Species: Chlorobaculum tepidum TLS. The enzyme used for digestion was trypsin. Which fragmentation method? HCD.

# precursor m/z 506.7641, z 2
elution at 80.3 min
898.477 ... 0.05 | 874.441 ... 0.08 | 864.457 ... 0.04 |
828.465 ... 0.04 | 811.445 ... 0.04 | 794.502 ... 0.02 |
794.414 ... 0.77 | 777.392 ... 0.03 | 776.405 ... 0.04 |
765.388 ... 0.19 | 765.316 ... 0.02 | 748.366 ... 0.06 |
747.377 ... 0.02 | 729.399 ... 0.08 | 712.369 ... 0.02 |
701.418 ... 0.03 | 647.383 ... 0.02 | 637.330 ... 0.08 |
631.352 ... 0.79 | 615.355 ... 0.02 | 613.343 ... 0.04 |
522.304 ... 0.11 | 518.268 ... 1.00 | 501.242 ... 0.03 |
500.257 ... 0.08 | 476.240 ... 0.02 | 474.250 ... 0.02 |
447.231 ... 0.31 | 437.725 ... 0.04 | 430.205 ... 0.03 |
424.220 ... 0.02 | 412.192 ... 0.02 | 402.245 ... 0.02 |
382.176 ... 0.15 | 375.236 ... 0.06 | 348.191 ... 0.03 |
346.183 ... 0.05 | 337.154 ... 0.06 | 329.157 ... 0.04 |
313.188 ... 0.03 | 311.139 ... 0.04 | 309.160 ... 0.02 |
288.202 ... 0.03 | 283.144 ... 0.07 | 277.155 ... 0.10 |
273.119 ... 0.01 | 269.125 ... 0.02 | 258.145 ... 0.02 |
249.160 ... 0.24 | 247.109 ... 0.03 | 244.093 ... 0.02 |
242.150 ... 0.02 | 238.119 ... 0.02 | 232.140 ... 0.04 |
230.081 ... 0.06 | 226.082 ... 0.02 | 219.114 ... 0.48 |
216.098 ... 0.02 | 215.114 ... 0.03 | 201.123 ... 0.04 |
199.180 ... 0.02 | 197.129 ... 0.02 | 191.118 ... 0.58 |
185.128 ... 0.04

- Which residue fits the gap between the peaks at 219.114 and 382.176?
  The gap comes to 163.062. The residue that fits is tyrosine (Y), residue mass 163.063.

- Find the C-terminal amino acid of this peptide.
  The residue is arginine (R).

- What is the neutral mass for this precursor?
  It is 1011.514 Da, since (m/z − 1.00728) × 2 gives that value.

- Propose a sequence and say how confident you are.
  AFYLATNGR [confident]

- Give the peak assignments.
  y5 518.268 | y6 631.352 | y7 794.414 | a2 191.118 | b2 219.114 | y4 447.231 | int YL-CO 249.160 | b3 382.176 | int YL 277.155 | y5-H2O 500.257 | int FY-CO 283.144 | y3 346.183 | int LA 185.128 | y2 232.140 | y3-NH3 329.157 | int FY 311.139 | y6-H2O 613.343 | y7-H2O 776.405 | y4-NH3 430.205 | y2-NH3 215.114 | y5-NH3 501.242 | int YLA 348.191 | y7-NH3 777.392 | int TN 216.098 | int FYL 424.220 | int TNG 273.119

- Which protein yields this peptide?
  Acetolactate synthase (ilvB, Q8KER5), residues 149 to 157.